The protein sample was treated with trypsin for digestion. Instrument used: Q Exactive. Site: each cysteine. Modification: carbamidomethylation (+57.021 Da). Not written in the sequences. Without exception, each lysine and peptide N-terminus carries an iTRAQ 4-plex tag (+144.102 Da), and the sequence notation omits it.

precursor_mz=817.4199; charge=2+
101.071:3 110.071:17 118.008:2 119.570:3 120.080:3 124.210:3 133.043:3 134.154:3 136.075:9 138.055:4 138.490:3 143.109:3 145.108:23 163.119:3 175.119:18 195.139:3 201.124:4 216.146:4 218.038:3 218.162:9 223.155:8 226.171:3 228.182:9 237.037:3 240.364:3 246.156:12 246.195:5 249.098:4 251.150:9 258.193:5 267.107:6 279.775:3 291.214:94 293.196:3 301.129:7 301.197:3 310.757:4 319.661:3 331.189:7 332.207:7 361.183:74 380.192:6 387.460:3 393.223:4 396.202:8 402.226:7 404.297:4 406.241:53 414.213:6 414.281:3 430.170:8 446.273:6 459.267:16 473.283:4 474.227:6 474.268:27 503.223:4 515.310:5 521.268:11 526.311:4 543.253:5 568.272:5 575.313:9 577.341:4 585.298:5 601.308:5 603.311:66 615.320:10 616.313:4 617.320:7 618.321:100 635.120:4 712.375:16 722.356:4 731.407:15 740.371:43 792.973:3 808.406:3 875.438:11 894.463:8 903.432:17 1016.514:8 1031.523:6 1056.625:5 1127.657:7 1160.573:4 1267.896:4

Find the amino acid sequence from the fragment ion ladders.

The precursor at m/z 817.4199 with charge 2+ has a neutral mass of 1632.825 Da.

y-ion ladder, read starting at the C-terminus, from H2O plus a proton (19.018):
y1 291.214: +272.196 = K(+144.10)
y2 406.241: +115.027 = D
y3 521.268: +115.027 = D
y4 618.321: +97.053 = P
y5 731.407: +113.086 = L/I
y6 894.463: +163.056 = Y
y7 1031.523: +137.060 = H
y8 1160.573: +129.050 = E
From the last y ion to the intact peptide (MH+): 473.26 = an open gap

The b ions, taken from the N-terminus, build up from a proton (1.007):
b1 246.156: +245.149 = T with the terminal +144.10
b2 361.183: +115.027 = D
b3 474.268: +113.085 = L/I
b4 603.311: +129.043 = E
b5 740.371: +137.060 = H
b6 903.432: +163.061 = Y
b7 1016.514: +113.082 = L/I

Peptide match TDIEHYIPDDK; calc. mass 1632.824 Da. Caveat: nothing in these steps tells L from I.

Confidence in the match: high
Peak assignments: 110.071 (imm(H)), 136.075 (imm(Y)), 145.108 (whole tag), 218.162 (a1), 246.156 (b1), 249.098 (internal EH-H2O), 267.107 (internal EH), 291.214 (y1), 301.129 (internal HY), 361.183 (b2), 380.192 (internal IEH), 406.241 (y2), 414.213 (internal HYI), 430.170 (internal EHY), 446.273 (a3), 474.268 (b3), 521.268 (y3), 543.253 (internal IEHY), 575.313 (a4), 585.298 (b4-H2O), 603.311 (b4), 618.321 (y4), 712.375 (a5), 722.356 (b5-H2O), 731.407 (y5), 740.371 (b5), 808.406 (p-H2O 2+), 875.438 (a6), 894.463 (y6), 903.432 (b6), 1016.514 (b7), 1031.523 (y7), 1160.573 (y8)